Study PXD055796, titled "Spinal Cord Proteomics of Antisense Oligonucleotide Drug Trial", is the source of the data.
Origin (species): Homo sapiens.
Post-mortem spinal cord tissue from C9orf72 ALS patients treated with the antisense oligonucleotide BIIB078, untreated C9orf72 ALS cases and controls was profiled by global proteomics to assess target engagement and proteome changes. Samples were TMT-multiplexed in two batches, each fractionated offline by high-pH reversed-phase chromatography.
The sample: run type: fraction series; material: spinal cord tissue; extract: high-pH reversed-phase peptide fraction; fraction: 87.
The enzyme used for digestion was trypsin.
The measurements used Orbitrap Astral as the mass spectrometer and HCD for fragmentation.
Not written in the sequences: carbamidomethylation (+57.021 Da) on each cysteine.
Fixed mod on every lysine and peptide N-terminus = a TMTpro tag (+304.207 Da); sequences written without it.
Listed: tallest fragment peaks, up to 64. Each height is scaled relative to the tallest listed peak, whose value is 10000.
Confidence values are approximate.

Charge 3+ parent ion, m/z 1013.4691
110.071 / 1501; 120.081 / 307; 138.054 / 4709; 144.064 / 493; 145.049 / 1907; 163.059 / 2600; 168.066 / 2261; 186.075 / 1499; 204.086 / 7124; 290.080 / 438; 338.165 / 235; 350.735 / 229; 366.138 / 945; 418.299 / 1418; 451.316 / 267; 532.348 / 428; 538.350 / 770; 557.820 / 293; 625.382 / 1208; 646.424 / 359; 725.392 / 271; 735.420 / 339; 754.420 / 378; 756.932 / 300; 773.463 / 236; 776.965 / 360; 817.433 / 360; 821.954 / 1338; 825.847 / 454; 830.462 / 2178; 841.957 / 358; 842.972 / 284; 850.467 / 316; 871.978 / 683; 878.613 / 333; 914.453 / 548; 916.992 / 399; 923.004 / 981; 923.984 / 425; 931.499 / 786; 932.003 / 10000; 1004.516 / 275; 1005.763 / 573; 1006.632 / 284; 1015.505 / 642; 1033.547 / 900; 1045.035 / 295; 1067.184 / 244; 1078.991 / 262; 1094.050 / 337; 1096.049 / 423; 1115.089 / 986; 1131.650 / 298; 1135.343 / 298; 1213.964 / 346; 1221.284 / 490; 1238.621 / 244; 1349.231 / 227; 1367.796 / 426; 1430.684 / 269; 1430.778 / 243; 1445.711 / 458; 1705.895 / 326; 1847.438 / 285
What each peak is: 451.32 y1 +K, 538.35 y2 +S, 625.38 y3 +S, 754.42 y4 +E, 914.45 y5 +C, 1015.51 y6 +T, 418.30 b1 +L, 532.35 b2 +N, 138.05 HexNAc fragment, 144.06 HexNAc fragment, 168.07 HexNAc-2H2O, 186.08 HexNAc-H2O, 204.09 HexNAc, 366.14 HexHexNAc, 830.46 Y0^2, 932.00 Y1^2, 1033.55 Y2^2, 290.08 internal-CE
Plausible peptides:
- LN[Glycan:HexNAc2Hex6]ITCESSK | 90%
Elemental formula: C110[13C]14H210N16[15N]4O63S
Monoisotopic mass: 3037.3915 Da
Bond coverage: 8 of 8
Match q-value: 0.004
Measured neutral mass: 3037.385 Da